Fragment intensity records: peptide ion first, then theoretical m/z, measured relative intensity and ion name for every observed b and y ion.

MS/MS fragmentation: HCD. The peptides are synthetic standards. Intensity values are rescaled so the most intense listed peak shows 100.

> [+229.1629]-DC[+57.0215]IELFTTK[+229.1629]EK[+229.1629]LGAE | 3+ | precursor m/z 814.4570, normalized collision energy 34
mz=345.197; intensity=100; annotation=b1
mz=505.228; intensity=55; annotation=b2
mz=616.884; intensity=27; annotation=y7++
mz=618.312; intensity=27; annotation=b3
mz=667.408; intensity=45; annotation=y8++
mz=717.932; intensity=64; annotation=y9++
mz=746.461; intensity=55; annotation=y5
mz=747.354; intensity=100; annotation=b4
mz=783.934; intensity=36; annotation=b9++
mz=791.466; intensity=45; annotation=y10++
mz=848.008; intensity=45; annotation=y11++
mz=860.439; intensity=64; annotation=b5
mz=875.504; intensity=36; annotation=y6
mz=912.530; intensity=45; annotation=y12++
mz=969.072; intensity=27; annotation=y13++
mz=1007.507; intensity=45; annotation=b6
mz=1049.087; intensity=55; annotation=y14++
mz=1232.761; intensity=18; annotation=y7
mz=1434.857; intensity=27; annotation=y9

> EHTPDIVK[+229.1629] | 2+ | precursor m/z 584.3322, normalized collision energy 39
mz=267.109; intensity=100; annotation=b2
mz=368.156; intensity=28; annotation=b3
mz=376.276; intensity=40; annotation=y1
mz=400.758; intensity=5; annotation=y5++
mz=475.344; intensity=28; annotation=y2
mz=519.811; intensity=5; annotation=y7++
mz=588.428; intensity=27; annotation=y3
mz=703.455; intensity=13; annotation=y4
mz=800.508; intensity=76; annotation=y5
mz=901.556; intensity=10; annotation=y6

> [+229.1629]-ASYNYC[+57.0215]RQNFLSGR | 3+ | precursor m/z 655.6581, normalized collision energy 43
mz=175.119; intensity=100; annotation=y1
mz=232.140; intensity=16; annotation=y2
mz=301.207; intensity=33; annotation=b1
mz=319.172; intensity=30; annotation=y3
mz=388.239; intensity=54; annotation=b2
mz=432.257; intensity=23; annotation=y4
mz=489.267; intensity=3; annotation=y8++
mz=551.303; intensity=40; annotation=b3
mz=572.774; intensity=12; annotation=b7++
mz=579.325; intensity=18; annotation=y5
mz=636.803; intensity=8; annotation=b8++
mz=650.814; intensity=4; annotation=y10++
mz=665.346; intensity=69; annotation=b4
mz=693.368; intensity=19; annotation=y6
mz=693.825; intensity=28; annotation=b9++
mz=767.359; intensity=7; annotation=b10++
mz=821.426; intensity=18; annotation=y7
mz=828.409; intensity=15; annotation=b5
mz=895.928; intensity=3; annotation=b13++
mz=988.440; intensity=6; annotation=b6

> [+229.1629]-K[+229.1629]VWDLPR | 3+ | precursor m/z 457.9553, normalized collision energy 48
mz=175.119; intensity=100; annotation=y1
mz=193.132; intensity=2; annotation=y3++
mz=272.172; intensity=43; annotation=y2
mz=294.218; intensity=23; annotation=b1++
mz=343.752; intensity=17; annotation=b2++
mz=385.256; intensity=84; annotation=y3
mz=436.792; intensity=9; annotation=b3++
mz=494.305; intensity=58; annotation=b4++
mz=500.283; intensity=9; annotation=y4
mz=587.428; intensity=6; annotation=b1
mz=686.362; intensity=5; annotation=y5
mz=785.430; intensity=5; annotation=y6
mz=987.603; intensity=2; annotation=b4

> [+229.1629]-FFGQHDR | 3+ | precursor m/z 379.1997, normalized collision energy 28
mz=175.119; intensity=46; annotation=y1
mz=214.106; intensity=56; annotation=y3++
mz=278.135; intensity=1; annotation=y4++
mz=290.146; intensity=48; annotation=y2
mz=306.646; intensity=6; annotation=y5++
mz=377.239; intensity=100; annotation=b1
mz=380.180; intensity=6; annotation=y6++
mz=423.727; intensity=2; annotation=b5++
mz=427.205; intensity=71; annotation=y3
mz=481.240; intensity=3; annotation=b6++
mz=524.307; intensity=32; annotation=b2
mz=555.263; intensity=8; annotation=y4
mz=581.328; intensity=39; annotation=b3
mz=612.285; intensity=10; annotation=y5
mz=709.387; intensity=14; annotation=b4
mz=759.353; intensity=4; annotation=y6

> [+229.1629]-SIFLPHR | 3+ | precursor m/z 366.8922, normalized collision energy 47
mz=156.593; intensity=1; annotation=y2++
mz=175.119; intensity=47; annotation=y1
mz=205.119; intensity=1; annotation=y3++
mz=312.178; intensity=12; annotation=y2
mz=317.202; intensity=100; annotation=b1
mz=409.231; intensity=14; annotation=y3
mz=430.286; intensity=29; annotation=b2
mz=577.355; intensity=1; annotation=b3

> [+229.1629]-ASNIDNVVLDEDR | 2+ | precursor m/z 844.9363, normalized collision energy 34
mz=175.119; intensity=16; annotation=y1
mz=290.146; intensity=8; annotation=y2
mz=301.207; intensity=6; annotation=b1
mz=388.239; intensity=3; annotation=b2
mz=419.188; intensity=15; annotation=y3
mz=502.282; intensity=5; annotation=b3
mz=534.215; intensity=2; annotation=y4
mz=615.366; intensity=3; annotation=b4
mz=647.299; intensity=1; annotation=y5
mz=730.393; intensity=8; annotation=b5
mz=746.368; intensity=1; annotation=y6
mz=844.436; intensity=5; annotation=b6
mz=845.436; intensity=100; annotation=y7
mz=943.505; intensity=4; annotation=b7
mz=959.479; intensity=5; annotation=y8
mz=1042.573; intensity=2; annotation=b8
mz=1074.506; intensity=1; annotation=y9
mz=1270.684; intensity=2; annotation=b10

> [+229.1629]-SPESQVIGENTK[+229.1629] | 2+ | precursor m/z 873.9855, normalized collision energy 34
mz=317.202; intensity=100; annotation=b1
mz=376.276; intensity=30; annotation=y1
mz=414.255; intensity=1; annotation=b2
mz=477.323; intensity=20; annotation=y2
mz=543.298; intensity=25; annotation=b3
mz=591.366; intensity=30; annotation=y3
mz=630.330; intensity=12; annotation=b4
mz=715.888; intensity=13; annotation=y11++
mz=720.409; intensity=10; annotation=y4
mz=758.388; intensity=35; annotation=b5
mz=777.430; intensity=69; annotation=y5
mz=857.457; intensity=39; annotation=b6
mz=890.514; intensity=42; annotation=y6
mz=970.541; intensity=21; annotation=b7
mz=989.583; intensity=15; annotation=y7
mz=1027.562; intensity=5; annotation=b8
mz=1117.641; intensity=4; annotation=y8
mz=1156.605; intensity=7; annotation=b9
mz=1204.673; intensity=11; annotation=y9
mz=1270.648; intensity=4; annotation=b10
mz=1333.716; intensity=2; annotation=y10
mz=1371.695; intensity=1; annotation=b11
mz=1430.769; intensity=18; annotation=y11

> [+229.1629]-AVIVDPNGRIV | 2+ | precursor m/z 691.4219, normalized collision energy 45
mz=231.170; intensity=9; annotation=y2
mz=301.207; intensity=86; annotation=b1
mz=387.271; intensity=3; annotation=y3
mz=400.276; intensity=79; annotation=b2
mz=444.293; intensity=6; annotation=y4
mz=513.360; intensity=45; annotation=b3
mz=558.336; intensity=4; annotation=y5
mz=612.428; intensity=13; annotation=b4
mz=655.389; intensity=100; annotation=y6
mz=727.455; intensity=39; annotation=b5
mz=770.416; intensity=1; annotation=y7
mz=982.568; intensity=1; annotation=y9

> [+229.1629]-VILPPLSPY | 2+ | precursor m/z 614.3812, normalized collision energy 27
mz=182.081; intensity=1; annotation=y1
mz=279.134; intensity=100; annotation=y2
mz=329.239; intensity=2; annotation=b1
mz=366.166; intensity=17; annotation=y3
mz=442.323; intensity=7; annotation=b2
mz=555.407; intensity=58; annotation=b3
mz=652.460; intensity=4; annotation=b4
mz=673.356; intensity=5; annotation=y6
mz=862.596; intensity=26; annotation=b6
mz=949.628; intensity=82; annotation=b7

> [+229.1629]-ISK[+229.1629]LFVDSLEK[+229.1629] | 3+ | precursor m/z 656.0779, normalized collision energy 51
mz=343.254; intensity=93; annotation=b1
mz=376.276; intensity=100; annotation=y1
mz=394.276; intensity=67; annotation=b3++
mz=430.286; intensity=69; annotation=b2
mz=450.818; intensity=45; annotation=b4++
mz=505.318; intensity=54; annotation=y2
mz=524.352; intensity=32; annotation=b5++
mz=573.886; intensity=9; annotation=b6++
mz=618.402; intensity=21; annotation=y3
mz=631.400; intensity=67; annotation=b7++
mz=674.916; intensity=5; annotation=b8++
mz=705.434; intensity=63; annotation=y4
mz=787.544; intensity=25; annotation=b3
mz=820.461; intensity=24; annotation=y5
mz=900.628; intensity=15; annotation=b4
mz=919.530; intensity=31; annotation=y6
mz=1047.697; intensity=7; annotation=b5
mz=1066.598; intensity=8; annotation=y7
mz=1146.765; intensity=2; annotation=b6
mz=1179.682; intensity=4; annotation=y8
mz=1261.792; intensity=8; annotation=b7

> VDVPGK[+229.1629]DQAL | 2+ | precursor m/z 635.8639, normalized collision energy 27
mz=215.103; intensity=7; annotation=b2
mz=314.171; intensity=6; annotation=b3
mz=470.769; intensity=2; annotation=b7++
mz=479.282; intensity=100; annotation=y7++
mz=528.816; intensity=16; annotation=y8++
mz=534.798; intensity=4; annotation=b8++
mz=570.317; intensity=9; annotation=b9++
mz=825.503; intensity=1; annotation=b6
mz=860.504; intensity=4; annotation=y6
mz=940.530; intensity=2; annotation=b7
mz=957.557; intensity=22; annotation=y7

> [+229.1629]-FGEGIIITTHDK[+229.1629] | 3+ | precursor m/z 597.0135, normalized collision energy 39
mz=314.684; intensity=46; annotation=y3++
mz=376.276; intensity=67; annotation=y1
mz=415.732; intensity=9; annotation=y5++
mz=434.260; intensity=25; annotation=b2
mz=491.303; intensity=67; annotation=y2
mz=563.303; intensity=10; annotation=b3
mz=620.324; intensity=63; annotation=b4
mz=628.362; intensity=37; annotation=y3
mz=729.409; intensity=23; annotation=y4
mz=733.408; intensity=100; annotation=b5
mz=830.457; intensity=25; annotation=y5
mz=846.492; intensity=54; annotation=b6
mz=943.541; intensity=6; annotation=y6
mz=959.576; intensity=10; annotation=b7

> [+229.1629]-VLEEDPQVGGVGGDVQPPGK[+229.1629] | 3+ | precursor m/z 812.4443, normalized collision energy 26
mz=265.679; intensity=10; annotation=y3++
mz=314.205; intensity=59; annotation=y4++
mz=376.276; intensity=3; annotation=y1
mz=433.297; intensity=4; annotation=y2
mz=442.323; intensity=1; annotation=b2
mz=530.350; intensity=15; annotation=y3
mz=571.365; intensity=2; annotation=b3
mz=627.403; intensity=100; annotation=y4
mz=700.408; intensity=3; annotation=b4
mz=755.461; intensity=15; annotation=y5
mz=815.435; intensity=29; annotation=b5
mz=854.530; intensity=4; annotation=y6
mz=1026.578; intensity=3; annotation=y8
mz=1040.546; intensity=14; annotation=b7
mz=1083.600; intensity=8; annotation=y9
mz=1139.615; intensity=20; annotation=b8
mz=1196.636; intensity=5; annotation=b9
mz=1253.657; intensity=5; annotation=b10
mz=1296.711; intensity=2; annotation=y12
mz=1352.726; intensity=7; annotation=b11
mz=1409.747; intensity=2; annotation=b12
mz=1581.796; intensity=1; annotation=b14